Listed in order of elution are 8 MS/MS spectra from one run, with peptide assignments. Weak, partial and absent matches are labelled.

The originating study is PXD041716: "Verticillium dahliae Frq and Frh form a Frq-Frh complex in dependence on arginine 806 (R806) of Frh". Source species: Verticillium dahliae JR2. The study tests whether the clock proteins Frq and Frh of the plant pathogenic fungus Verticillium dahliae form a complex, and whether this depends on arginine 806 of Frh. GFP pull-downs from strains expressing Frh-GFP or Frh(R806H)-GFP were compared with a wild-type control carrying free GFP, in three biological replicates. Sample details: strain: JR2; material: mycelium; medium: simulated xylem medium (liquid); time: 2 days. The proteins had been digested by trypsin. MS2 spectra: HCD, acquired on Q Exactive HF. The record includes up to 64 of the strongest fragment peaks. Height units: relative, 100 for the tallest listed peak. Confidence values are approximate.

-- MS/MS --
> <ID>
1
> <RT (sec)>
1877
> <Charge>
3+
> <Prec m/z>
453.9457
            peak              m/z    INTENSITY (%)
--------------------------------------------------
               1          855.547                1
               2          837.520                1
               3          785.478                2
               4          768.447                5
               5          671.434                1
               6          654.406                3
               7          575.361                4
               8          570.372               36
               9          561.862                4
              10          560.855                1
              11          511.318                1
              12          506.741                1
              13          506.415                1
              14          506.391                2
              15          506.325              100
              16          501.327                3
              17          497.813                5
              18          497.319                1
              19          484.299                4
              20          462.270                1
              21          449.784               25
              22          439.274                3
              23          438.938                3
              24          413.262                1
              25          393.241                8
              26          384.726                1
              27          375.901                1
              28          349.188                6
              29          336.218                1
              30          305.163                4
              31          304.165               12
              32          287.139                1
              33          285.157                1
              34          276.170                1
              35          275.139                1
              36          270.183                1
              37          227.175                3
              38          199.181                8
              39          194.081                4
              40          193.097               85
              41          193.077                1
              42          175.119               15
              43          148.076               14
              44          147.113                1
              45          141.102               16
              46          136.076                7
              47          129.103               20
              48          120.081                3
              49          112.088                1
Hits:
  [+57.0215]-YKLLNGLAVRR, good, 85%
  something unlisted, speculative, 15%
Explained peaks: 506.325: y9++; 193.097: a1; 570.372: y10++; 449.784: y8++; 175.119: y1; 393.241: y7++; 199.181: internal LL-CO; 136.076: imm(Y); 349.188: b2; 768.447: y7-NH3; 497.813: y9-NH3++; 484.299: y4-NH3; 575.361: b4; 561.862: y10-NH3++; 501.327: y4; 654.406: y6-NH3; 227.175: internal LL; 785.478: y7; 413.262: y3-NH3; 112.088: imm(R-NH3); 384.726: y7-NH3++; 462.270: b3; 285.157: internal LNG; 336.218: y6++; 671.434: y6

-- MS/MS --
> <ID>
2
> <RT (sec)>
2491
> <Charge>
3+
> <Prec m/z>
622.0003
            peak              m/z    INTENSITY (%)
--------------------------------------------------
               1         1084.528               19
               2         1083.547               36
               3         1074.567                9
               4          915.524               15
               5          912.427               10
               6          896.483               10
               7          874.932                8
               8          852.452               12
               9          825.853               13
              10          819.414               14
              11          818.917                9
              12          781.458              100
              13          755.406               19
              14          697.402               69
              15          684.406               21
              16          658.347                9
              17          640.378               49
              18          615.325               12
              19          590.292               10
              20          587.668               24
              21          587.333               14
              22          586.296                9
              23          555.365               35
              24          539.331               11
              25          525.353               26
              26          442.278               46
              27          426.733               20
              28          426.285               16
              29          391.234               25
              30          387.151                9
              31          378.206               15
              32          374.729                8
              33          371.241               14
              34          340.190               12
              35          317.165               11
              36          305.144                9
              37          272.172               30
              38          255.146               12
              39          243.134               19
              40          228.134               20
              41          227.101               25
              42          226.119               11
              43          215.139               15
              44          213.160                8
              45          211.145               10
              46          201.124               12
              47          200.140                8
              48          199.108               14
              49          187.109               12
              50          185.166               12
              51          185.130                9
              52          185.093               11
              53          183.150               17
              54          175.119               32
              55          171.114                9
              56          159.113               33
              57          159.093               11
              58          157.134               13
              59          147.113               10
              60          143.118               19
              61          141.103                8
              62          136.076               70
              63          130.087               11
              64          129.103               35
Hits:
  [+57.0215]-RVLVDGPSSDPELAVPR, fair, 70%
  something unlisted, speculative, 30%
Explained peaks: 781.458: y7; 697.402: b6; 640.378: b5; 442.278: y4; 1083.547: b10; 555.365: y5; 175.119: y1; 272.172: y2; 525.353: b4; 391.234: y7++; 227.101: internal PE; 684.406: y6; 143.118: internal AV-CO; 243.134: internal EL; 426.285: b3; 215.139: internal EL-CO; 199.108: internal PE-CO; 371.241: y3; 157.134: internal LA-CO; 185.166: internal VL-CO; 340.190: internal PEL; 255.146: y2-NH3; 185.093: internal PS; 896.483: y8; 171.114: internal AV; 387.151: internal PSSD; 185.130: internal LA; 213.160: internal VL

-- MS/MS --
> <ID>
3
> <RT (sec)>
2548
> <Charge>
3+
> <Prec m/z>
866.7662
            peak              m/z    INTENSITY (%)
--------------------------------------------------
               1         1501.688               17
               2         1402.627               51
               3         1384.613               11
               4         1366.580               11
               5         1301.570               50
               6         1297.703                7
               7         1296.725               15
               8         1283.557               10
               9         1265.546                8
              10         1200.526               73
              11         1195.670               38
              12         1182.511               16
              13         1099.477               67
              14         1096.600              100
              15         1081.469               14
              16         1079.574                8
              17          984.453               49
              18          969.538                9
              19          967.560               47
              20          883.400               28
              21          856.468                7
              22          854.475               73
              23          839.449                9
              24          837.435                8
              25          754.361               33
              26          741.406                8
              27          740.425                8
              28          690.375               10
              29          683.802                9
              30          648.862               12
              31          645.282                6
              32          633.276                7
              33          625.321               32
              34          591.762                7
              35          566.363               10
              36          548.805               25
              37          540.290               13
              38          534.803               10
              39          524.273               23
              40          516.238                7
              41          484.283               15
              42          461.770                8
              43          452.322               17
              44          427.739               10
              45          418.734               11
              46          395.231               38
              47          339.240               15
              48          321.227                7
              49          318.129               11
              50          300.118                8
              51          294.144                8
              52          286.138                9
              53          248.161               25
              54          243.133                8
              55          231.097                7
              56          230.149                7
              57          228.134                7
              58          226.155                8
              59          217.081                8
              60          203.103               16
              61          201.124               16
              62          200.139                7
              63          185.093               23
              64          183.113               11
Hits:
  KPIINSSNIEVTTTDTEETEFTK via the M+1 peak, firm, 99%
Explained peaks: 1096.600: b10; 854.475: b8; 1200.526: y10; 1099.477: y9; 1402.627: y12; 1301.570: y11; 984.453: y8; 967.560: b9; 395.231: y3; 1195.670: b11; 754.361: y6; 625.321: y5; 883.400: y7; 548.805: b10++; 248.161: y2; 185.093: internal TT-H2O; 524.273: y4; 452.322: b4; 1501.688: y13; 201.124: internal VT; 1182.511: y10-H2O; 203.103: internal TT; 1296.725: b12; 484.283: b9++; 339.240: b3; 1081.469: y9-H2O; 540.290: b10-NH3++; 648.862: b12++; 183.113: internal VT-H2O; 1384.613: y12-H2O; 418.734: b8-H2O++; 318.129: internal TTD; 566.363: b5; 690.375: b13-H2O++; 427.739: b8++; 1283.557: y11-H2O; 243.133: internal IE; 1079.574: b10-NH3; 837.435: b8-NH3; 741.406: b14-NH3++; 740.425: b7; 300.118: internal TTD-H2O; 217.081: internal TD; 226.155: b2; 200.139: internal IN-CO; 230.149: y2-H2O; 228.134: internal IN; 231.097: internal TE; 321.227: b3-H2O; 591.762: y10-H2O++

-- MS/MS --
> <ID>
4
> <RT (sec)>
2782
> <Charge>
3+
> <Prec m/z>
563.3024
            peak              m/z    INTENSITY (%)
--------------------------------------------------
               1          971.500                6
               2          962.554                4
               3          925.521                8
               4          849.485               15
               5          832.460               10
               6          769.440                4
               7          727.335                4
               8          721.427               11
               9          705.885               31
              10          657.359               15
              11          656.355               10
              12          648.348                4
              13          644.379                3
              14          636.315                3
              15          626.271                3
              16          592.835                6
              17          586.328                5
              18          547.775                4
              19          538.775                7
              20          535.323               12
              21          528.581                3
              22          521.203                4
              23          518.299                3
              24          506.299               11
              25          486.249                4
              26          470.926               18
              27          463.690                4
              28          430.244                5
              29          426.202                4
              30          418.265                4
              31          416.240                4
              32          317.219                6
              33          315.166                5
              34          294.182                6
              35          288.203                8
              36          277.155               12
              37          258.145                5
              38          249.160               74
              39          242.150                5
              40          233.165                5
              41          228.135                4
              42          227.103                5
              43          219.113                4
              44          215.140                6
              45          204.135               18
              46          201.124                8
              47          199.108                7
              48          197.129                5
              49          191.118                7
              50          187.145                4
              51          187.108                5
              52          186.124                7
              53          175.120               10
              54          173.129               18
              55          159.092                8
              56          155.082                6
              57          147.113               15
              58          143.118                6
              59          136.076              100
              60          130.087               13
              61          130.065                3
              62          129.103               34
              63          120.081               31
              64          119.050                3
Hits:
  YLPEDDRPGLLTLGK via the M+1 peak, good, 90%
Explained peaks: 136.076: imm(Y); 249.160: a2; 129.103: y1-H2O; 705.885: y13++; 470.926: y13+++; 204.135: y2; 147.113: y1; 657.359: y12++; 130.087: y1-NH3; 277.155: b2; 535.323: y10++; 201.124: y4-NH3++; 199.108: internal PE-CO; 186.124: y2-H2O; 592.835: y11++; 317.219: y3; 215.140: internal LT; 155.082: internal PG; 227.103: internal PE; 197.129: internal LT-H2O; 187.108: y2-NH3; 187.145: internal LT-CO; 418.265: y4; 648.348: y12-H2O++

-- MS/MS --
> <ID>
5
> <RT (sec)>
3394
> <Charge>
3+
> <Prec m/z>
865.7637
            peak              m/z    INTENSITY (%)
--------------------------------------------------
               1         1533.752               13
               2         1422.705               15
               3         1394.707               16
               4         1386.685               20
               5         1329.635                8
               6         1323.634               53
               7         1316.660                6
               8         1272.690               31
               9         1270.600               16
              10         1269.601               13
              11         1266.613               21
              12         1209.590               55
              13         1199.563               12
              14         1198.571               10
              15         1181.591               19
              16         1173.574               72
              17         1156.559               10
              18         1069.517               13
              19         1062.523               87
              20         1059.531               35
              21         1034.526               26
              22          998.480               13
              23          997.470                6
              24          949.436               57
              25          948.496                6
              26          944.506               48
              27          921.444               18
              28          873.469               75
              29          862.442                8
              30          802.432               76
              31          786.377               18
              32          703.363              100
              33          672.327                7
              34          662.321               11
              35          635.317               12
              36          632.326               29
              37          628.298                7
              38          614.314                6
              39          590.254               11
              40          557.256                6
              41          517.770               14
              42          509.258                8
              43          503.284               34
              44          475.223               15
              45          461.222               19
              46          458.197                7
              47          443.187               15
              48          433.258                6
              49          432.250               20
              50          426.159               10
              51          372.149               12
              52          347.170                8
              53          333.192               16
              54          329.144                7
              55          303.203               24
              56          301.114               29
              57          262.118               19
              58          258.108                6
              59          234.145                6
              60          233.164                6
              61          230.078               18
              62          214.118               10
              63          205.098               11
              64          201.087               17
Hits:
  AESLRDNYLFGGVNDAAVAEAEGVK, firm, 99%
Explained peaks: 703.363: y7; 1062.523: b9; 802.432: y8; 873.469: y9; 1173.574: y12; 949.436: b8; 1209.590: b10; 1323.634: b12; 944.506: y10; 1059.531: y11; 503.284: y5; 301.114: internal NDA; 632.326: y6; 1034.526: a9; 303.203: y3; 1266.613: b11; 1386.685: y15; 432.250: y4; 1181.591: a10; 262.118: internal FGG; 921.444: a8; 230.078: internal DN; 786.377: b7; 201.087: b2; 1394.707: a13; 1422.705: b13; 475.223: b8++; 1533.752: y16; 372.149: internal NDAA; 662.321: b12++; 205.098: internal FG; 214.118: internal VN; 1156.559: y12-NH3; 329.144: internal VND; 672.327: b6; 258.108: internal DAA; 614.314: y6-H2O

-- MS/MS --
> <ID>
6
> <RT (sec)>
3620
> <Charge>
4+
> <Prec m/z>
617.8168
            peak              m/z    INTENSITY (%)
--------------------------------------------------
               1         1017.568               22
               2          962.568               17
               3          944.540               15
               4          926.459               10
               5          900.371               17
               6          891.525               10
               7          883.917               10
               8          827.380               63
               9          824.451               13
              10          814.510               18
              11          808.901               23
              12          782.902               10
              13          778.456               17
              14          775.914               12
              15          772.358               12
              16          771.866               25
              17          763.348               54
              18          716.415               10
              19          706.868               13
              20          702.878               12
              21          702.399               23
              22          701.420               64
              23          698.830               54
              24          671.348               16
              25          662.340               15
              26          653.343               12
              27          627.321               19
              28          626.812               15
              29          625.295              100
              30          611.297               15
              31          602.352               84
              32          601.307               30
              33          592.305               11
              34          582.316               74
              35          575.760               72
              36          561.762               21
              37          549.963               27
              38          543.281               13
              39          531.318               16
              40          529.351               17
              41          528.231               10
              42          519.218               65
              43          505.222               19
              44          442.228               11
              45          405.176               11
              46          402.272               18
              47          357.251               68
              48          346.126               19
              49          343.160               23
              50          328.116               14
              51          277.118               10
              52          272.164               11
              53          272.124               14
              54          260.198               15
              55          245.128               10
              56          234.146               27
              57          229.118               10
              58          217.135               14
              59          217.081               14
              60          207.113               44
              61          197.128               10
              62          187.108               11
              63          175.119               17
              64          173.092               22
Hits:
  RSPEEEGDHLVFEQLVAEAAIK via the M+1 peak, firm, 99%
Explained peaks: 625.295: b11++; 602.352: y6; 575.760: b10++; 519.218: b9++; 701.420: y7; 827.380: b14++; 698.830: b12++; 763.348: b13++; 343.160: internal AEAA; 814.510: y8; 402.272: y4; 900.371: b8; 531.318: y5; 260.198: y2; 272.124: internal AEA; 405.176: internal FEQ; 277.118: internal FE; 883.917: b15++

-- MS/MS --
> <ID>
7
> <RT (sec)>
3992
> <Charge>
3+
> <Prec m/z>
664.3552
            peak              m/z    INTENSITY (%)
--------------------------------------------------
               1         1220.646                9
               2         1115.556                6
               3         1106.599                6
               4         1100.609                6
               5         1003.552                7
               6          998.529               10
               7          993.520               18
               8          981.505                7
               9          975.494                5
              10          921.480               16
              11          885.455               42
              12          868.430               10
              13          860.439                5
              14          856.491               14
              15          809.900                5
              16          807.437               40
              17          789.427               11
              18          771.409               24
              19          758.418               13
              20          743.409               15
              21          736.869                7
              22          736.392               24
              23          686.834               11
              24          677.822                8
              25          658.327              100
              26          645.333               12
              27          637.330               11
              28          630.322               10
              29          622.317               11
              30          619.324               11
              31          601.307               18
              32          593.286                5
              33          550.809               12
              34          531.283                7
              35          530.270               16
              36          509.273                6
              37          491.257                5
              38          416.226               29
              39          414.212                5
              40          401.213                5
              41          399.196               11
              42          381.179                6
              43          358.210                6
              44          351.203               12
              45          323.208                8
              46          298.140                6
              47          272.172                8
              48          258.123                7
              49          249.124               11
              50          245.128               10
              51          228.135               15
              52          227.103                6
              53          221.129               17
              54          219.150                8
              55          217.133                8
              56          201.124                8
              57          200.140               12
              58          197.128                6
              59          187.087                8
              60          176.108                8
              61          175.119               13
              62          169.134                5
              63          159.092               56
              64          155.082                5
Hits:
  PGPVGTGAVAWLNLGANPGSR, firm, 99%
Explained peaks: 658.327: y7; 159.092: imm(W); 885.455: y9; 807.437: b10; 416.226: y4; 771.409: y8; 993.520: b11; 601.307: y6; 530.270: y5; 228.135: internal LN; 175.119: y1; 351.203: b4; 200.140: internal LN-CO; 399.196: y4-NH3; 637.330: b8; 789.427: b10-H2O; 619.324: b8-H2O; 245.128: y2-NH3; 868.430: y9-NH3; 1220.646: b13; 323.208: a4; 258.123: internal AW; 981.505: y10-NH3; 509.273: b6; 197.128: internal PV; 1106.599: b12; 155.082: b2; 169.134: internal PV-CO; 491.257: b6-H2O; 414.212: internal WLN

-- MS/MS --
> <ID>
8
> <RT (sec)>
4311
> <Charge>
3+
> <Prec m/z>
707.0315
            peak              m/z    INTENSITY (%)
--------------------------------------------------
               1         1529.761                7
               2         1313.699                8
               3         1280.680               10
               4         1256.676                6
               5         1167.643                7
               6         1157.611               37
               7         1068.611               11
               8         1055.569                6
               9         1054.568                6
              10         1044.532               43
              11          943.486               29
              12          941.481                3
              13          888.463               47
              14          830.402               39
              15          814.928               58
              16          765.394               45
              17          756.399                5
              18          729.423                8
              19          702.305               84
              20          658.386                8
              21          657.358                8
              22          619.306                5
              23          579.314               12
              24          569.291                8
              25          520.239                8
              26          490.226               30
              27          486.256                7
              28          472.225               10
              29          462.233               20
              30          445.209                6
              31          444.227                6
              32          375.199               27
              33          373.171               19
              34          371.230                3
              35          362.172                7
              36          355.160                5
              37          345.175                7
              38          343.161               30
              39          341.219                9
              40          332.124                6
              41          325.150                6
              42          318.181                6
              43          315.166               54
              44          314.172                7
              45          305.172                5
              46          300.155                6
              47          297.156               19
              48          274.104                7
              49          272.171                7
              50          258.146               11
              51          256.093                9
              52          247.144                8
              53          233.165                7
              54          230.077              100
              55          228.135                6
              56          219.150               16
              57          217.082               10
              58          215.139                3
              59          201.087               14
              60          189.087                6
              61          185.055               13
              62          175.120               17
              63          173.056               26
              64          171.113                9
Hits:
  N[+0.9840]GGLFVDTGVLTLKPDDAER via the M+1 peak, good, 90%
Explained peaks: 230.077: b3; 702.305: y6; 814.928: b16++; 315.166: a4; 888.463: y16++; 765.394: y14++; 1044.532: y9; 830.402: y7; 1157.611: y10; 490.226: b5; 343.161: b4; 943.486: y8; 375.199: y3; 173.056: b2; 462.233: a5; 373.171: internal VDTG; 175.120: y1; 219.150: internal FV-CO; 201.087: internal AE; 579.314: y10++; 258.146: internal TGV; 472.225: b5-H2O; 217.082: internal DT; 256.093: internal DTG-H2O; 171.113: internal GL; 657.358: y12++; 247.144: internal FV; 1313.699: y12; 274.104: internal DTG; 362.172: internal FVD; 189.087: internal DT-CO; 325.150: b4-H2O; 318.181: internal GLF; 1256.676: y11; 228.135: internal GGL; 215.139: internal LT; 371.230: internal TGVL